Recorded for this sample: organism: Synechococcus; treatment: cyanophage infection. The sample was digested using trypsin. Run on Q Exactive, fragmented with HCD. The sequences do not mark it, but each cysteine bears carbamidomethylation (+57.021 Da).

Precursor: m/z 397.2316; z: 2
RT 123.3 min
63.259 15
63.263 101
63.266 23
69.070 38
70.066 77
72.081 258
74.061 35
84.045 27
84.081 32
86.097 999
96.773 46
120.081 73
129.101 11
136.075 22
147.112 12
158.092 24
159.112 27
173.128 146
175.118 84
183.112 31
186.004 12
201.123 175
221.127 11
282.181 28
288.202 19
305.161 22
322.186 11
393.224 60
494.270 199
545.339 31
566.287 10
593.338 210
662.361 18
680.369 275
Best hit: ISVTAFR (prob. 0.99)
Modified residues: none
Formula: C36H60N10O10
Calculated mass: 792.4494 Da
Observed mass: 792.449 Da
Fragment annotation: 72.081 immonium V; 74.061 immonium T; 86.097 immonium L/I; 120.081 immonium F; 158.092 y1-NH3; 173.128 a2; 175.118 y1; 183.112 b2-H2O; 201.123 b2; 282.181 b3-H2O; 305.161 y2-NH3; 322.186 y2; 393.224 y3; 494.270 y4; 593.338 y5; 662.361 y6-H2O; 680.369 y6